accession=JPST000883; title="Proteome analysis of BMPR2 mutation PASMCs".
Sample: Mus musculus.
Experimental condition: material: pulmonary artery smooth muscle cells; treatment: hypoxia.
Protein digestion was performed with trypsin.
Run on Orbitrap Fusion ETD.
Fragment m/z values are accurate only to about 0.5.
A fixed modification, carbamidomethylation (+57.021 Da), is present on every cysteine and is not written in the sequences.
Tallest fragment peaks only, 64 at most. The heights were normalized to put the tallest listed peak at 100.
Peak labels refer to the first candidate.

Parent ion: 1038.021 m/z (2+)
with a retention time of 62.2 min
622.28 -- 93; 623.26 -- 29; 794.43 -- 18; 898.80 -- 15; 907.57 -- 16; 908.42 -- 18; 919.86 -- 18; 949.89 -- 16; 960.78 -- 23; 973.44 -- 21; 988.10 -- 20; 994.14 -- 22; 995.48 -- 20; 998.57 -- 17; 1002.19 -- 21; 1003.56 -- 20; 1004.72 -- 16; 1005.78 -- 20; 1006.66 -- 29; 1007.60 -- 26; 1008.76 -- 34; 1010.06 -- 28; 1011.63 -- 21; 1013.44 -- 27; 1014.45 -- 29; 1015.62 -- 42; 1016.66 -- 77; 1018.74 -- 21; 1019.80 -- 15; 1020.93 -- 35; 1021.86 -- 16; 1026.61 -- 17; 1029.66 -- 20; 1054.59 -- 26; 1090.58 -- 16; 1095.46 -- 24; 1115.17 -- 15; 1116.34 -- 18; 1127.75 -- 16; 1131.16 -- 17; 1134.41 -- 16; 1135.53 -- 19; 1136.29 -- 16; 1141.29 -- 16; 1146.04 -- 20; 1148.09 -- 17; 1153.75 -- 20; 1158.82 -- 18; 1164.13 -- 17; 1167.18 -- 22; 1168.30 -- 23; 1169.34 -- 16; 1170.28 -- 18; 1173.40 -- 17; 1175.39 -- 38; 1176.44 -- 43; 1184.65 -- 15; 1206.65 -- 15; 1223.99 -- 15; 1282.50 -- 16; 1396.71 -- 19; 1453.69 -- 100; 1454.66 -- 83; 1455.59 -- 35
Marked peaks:
622.28 → y6
623.26 → y6 isotope
794.43 → b7
1006.66 → y10
1134.41 → y11
1453.69 → b13
1454.66 → b13 isotope
Sequence: TNRFTSSFQGIVDAYGVGR [strong, 90%]
PTMs: none; Formula: C91H139N27O29; Theoretical neutral mass: 2074.0232 Da; Intensity explained: 23%; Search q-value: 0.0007; Protein: V-type proton ATPase subunit a (Tcirg1, Q91W06); Species: Mus musculus; Neutral mass: 2074.027 Da; Residues the ladder does not order: T1-S7, G10-D13, A14-R19